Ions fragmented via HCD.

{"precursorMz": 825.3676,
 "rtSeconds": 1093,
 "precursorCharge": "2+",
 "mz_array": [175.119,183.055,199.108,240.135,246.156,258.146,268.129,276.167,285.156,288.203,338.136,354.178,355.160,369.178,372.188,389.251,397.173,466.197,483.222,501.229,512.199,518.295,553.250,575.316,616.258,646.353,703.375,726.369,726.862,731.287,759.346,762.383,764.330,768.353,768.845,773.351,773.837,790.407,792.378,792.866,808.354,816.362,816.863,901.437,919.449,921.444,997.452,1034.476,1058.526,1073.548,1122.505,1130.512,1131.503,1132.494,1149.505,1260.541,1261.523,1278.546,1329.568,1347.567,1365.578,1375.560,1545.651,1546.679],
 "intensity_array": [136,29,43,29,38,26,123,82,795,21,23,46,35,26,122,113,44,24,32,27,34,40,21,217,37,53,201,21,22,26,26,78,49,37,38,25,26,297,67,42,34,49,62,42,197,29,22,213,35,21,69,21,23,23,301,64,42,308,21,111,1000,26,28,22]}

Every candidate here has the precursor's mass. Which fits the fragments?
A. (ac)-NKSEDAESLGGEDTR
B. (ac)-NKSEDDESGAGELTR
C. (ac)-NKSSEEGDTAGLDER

Candidate B.

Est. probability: 95%
Fragment matches:
175.119  y1
268.129  b2-17
276.167  y2
285.156  b2
354.178  b3-18
355.160  b3-17
372.188  b3
389.251  y3
483.222  b4-18
501.229  b4
518.295  y4
575.316  y5
616.258  b5
646.353  y6
703.375  y7
731.287  b6
790.407  y8
816.362  parent-18^2+
816.863  parent-18^2+ iso1
901.437  y9-18
919.449  y9
1034.476  y10
1131.503  y11-18
1149.505  y11
1260.541  y12-18
1261.523  y12-17
1278.546  y12
1347.567  y13-18
1365.578  y13